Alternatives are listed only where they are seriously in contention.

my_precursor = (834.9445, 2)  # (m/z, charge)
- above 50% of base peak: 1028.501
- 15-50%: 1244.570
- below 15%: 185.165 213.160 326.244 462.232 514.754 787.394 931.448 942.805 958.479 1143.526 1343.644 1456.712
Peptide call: IVIVTDPGSPLDESAR, secure, 99%
Molecular formula: C72H121N19O26
Precursor error: +0.9 ppm
Intensity explained: 94%
Bond coverage: 8 of 15
Source protein: PgiA protein (pgiA, A0AAI8ZIK9)
Position in protein: 163-178
Ions assigned: y4+ at 462.23, y7+ +PLD at 787.39, y9+ +GS at 931.45, y10+ +P at 1028.50, y10++ at 514.75, y11+ +D at 1143.53, y12+ +T at 1244.57, y13+ +V at 1343.64, b2+ +IV at 213.16, b3+ +I at 326.24, a2+ at 185.17

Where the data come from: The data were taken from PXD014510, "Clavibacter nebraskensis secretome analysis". Source organism: Clavibacter nebraskensis NCPPB 2581. The protein sample was treated with trypsin for digestion. Measured on Q Exactive.